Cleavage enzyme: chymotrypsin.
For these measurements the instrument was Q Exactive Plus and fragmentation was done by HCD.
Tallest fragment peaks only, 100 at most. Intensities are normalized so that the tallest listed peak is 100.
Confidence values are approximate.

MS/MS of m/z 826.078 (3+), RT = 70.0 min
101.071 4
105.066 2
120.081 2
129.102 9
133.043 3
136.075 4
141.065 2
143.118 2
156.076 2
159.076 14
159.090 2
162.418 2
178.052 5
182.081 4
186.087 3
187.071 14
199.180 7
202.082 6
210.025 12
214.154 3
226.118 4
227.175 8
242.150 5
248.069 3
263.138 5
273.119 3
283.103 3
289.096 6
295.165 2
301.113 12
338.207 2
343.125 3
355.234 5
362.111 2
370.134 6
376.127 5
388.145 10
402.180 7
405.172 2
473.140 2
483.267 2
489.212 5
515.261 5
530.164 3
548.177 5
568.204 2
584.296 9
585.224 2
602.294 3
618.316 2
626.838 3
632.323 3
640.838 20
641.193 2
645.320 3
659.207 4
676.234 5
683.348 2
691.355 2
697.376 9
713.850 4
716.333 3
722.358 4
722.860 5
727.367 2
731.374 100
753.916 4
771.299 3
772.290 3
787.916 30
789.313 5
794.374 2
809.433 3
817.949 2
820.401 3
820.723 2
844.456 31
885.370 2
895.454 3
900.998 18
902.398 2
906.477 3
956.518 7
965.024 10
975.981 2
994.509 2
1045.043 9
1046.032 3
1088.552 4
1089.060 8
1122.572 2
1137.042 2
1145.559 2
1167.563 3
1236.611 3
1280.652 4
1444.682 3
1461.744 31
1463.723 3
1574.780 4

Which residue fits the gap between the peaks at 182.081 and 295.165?
Difference 113.084, in line with leucine or isoleucine (L/I) (residue mass 113.084).

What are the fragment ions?
y1 +Y 182.081, y2 +I 295.165, y7 895.454, y9 +QV 1122.572, y10 +N 1236.611, y12 +PQ 1461.744, y12^2 731.374, y13^2 +I 787.916, y14^2 +I 844.456, y15^2 +I 900.998, y16^2 +Q 965.024, y17^2 +C[Carbamidomethyl] 1045.043, y18^2 +S 1088.552, b2 +DA 187.071, b3 +N 301.113, b4 +S 388.145, b5 +C[Carbamidomethyl] 548.177, b6 +Q 676.234, b7 +I 789.313, b8 +I 902.398, y12-H2O^2 722.358, y12-NH3^2 722.860, y16-NH3^2 956.518, b3-H2O 283.103, b4-H2O 370.134, b5-H2O 530.164, b6-NH3 659.207, b7-H2O 771.299, b7-NH3 772.290, b8-NH3 885.370, a2 159.076, a3 273.119, parent-NH3^3 820.401, internal AN 186.087, internal II-CO 199.180, internal NS 202.082, internal QI-CO 214.154, internal PQ 226.118, internal II 227.175, internal QI 242.150, internal SC[Carbamidomethyl] 248.069, internal C[Carbamidomethyl]Q 289.096, internal QII 355.234, internal NSC[Carbamidomethyl] 362.111, internal SC[Carbamidomethyl]Q 376.127, internal C[Carbamidomethyl]QI 402.180, internal SC[Carbamidomethyl]QI 489.212, internal C[Carbamidomethyl]QII 515.261, Imm-Q 101.071, Imm-C(cam) 133.043, Imm-Y 136.075, y18^2 M+1 1089.060

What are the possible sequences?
{"DANSC[Carbamidomethyl]QIIIPQNQVNRKSDIY": 0.99}

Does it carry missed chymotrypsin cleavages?
No site was missed.